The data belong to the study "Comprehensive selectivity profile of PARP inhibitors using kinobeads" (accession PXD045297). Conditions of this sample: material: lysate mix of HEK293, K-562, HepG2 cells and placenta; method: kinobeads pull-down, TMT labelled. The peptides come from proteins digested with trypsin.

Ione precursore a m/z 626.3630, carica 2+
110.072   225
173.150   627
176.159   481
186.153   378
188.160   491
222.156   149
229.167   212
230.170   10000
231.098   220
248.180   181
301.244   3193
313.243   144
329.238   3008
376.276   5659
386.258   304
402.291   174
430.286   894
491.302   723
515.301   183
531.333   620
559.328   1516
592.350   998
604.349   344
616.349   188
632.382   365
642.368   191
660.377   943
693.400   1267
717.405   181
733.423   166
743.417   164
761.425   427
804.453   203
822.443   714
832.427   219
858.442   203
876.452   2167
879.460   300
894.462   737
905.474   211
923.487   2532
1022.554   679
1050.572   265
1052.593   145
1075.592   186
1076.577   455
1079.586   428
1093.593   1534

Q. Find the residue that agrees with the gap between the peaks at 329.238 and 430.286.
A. The gap is 101.048, which matches threonine (T), residue mass 101.048.

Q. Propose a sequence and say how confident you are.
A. (tmt)-VTETTDK(tmt) (very high)

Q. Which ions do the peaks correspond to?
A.
ion	m/z
y1	376.28
y2	491.30
y3	592.35
y4	693.40
y5	822.44
y6	923.49
b1	329.24
b2	430.29
b3	559.33
b4	660.38
b5	761.43
b6	876.45
y6-H2O	905.47
b4-H2O	642.37
b5-H2O	743.42
b6-H2O	858.44
a1	301.24
a2	402.29
a3	531.33
a4	632.38
internal TE	231.10
whole tag	230.17

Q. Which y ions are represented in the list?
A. y1, y2, y3, y4, y5 and y6.

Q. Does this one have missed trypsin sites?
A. It has none.

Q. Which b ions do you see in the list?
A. b1, b2, b3, b4, b5 and b6.

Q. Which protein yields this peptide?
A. TGF-beta receptor type-1 (TGFBR1, P36897), residues 58 to 64.